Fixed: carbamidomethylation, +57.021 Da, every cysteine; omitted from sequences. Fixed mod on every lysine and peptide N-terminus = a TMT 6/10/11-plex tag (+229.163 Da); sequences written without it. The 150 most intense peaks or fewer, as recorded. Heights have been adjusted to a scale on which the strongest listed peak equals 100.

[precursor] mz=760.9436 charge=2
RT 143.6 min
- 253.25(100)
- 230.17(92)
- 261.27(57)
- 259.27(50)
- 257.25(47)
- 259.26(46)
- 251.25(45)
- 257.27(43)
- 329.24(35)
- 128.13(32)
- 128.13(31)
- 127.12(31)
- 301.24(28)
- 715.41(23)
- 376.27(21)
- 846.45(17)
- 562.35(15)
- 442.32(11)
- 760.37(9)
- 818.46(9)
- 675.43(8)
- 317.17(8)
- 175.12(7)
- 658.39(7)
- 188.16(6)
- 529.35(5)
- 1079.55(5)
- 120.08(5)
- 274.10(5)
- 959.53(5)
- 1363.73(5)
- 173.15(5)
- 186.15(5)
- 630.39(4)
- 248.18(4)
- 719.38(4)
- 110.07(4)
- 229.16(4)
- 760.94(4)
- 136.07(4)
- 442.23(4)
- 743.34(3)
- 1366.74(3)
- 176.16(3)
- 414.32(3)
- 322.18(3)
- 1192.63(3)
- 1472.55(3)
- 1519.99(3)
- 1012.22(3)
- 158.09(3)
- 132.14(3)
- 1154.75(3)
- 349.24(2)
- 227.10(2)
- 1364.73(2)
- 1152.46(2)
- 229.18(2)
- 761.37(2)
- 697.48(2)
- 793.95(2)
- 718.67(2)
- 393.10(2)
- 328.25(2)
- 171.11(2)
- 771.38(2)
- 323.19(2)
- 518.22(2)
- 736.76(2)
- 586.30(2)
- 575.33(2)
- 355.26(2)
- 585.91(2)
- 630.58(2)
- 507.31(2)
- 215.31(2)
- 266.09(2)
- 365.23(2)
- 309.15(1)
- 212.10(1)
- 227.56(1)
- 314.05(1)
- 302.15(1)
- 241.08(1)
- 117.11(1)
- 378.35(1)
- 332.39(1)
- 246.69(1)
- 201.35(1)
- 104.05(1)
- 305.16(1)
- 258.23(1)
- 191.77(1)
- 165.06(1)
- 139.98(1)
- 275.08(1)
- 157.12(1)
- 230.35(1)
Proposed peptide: VISEGMLWK - confident, 99%
Chemical formula: C65[13C]8H119N13[15N]2O17S; Precursor error: -7.3 ppm; Backbone bonds with an ion: 8 of 8; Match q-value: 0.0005; Protein: F-box and WD-40 domain protein 1/11 (MGAL_10B061111, A0A8B6D351); Organism: Mytilus galloprovincialis; Measured neutral mass: 1519.873 Da
Annotated peaks: y1 = 376.27, y2 = 562.35, y3 = 675.43, b1 = 329.24, b2 = 442.32, b3 = 529.35, b4 = 658.39, b5 = 715.41, b6 = 846.45, b7 = 959.53, a1 = 301.24, a2 = 414.32, a4 = 630.39, a6 = 818.46, int(SEG) = 274.10, int(GML) = 302.15, imm. M = 104.05, whole tag = 230.17, reporter = 127.12, reporter = 128.13, reporter = 128.13

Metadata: Taxon: Mytilus galloprovincialis. Recorded for this sample: material: oocytes; multiplexed conditions: seawater control, DMSO 1.5 M, ethylene glycol 1.5 M, each cryoprotectant with flash freezing or monitored slow freezing; fraction: 7. Digestion enzyme: trypsin. Spectra were acquired on LTQ Orbitrap Elite.